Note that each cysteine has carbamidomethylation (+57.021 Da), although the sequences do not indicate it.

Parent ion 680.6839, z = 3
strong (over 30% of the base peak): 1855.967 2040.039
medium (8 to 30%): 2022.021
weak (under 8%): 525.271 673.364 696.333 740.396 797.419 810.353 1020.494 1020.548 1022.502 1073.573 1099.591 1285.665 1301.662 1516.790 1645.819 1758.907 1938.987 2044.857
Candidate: LPVHK(hib)SGNTPLDMNQFR
ID confidence: 0.30
Runners-up: something else, probability 0.70
Interpreted peaks: 673.364 -> b12^2; 810.353 -> y6; 1020.494 -> y8; 1020.548 -> b9; 1099.591 -> b10-18; 2040.039 -> p

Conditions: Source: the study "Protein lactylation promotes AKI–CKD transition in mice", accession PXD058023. The material is from Mus musculus. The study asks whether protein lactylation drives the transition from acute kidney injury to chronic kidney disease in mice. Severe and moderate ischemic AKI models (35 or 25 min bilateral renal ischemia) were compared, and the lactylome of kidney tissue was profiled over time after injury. Recorded for this sample: material: kidney. The enzyme used for digestion was trypsin. Spectrometer: timsTOF Pro. Multiply charged fragments may be listed at their singly charged m/z, since the data were charge-deconvoluted.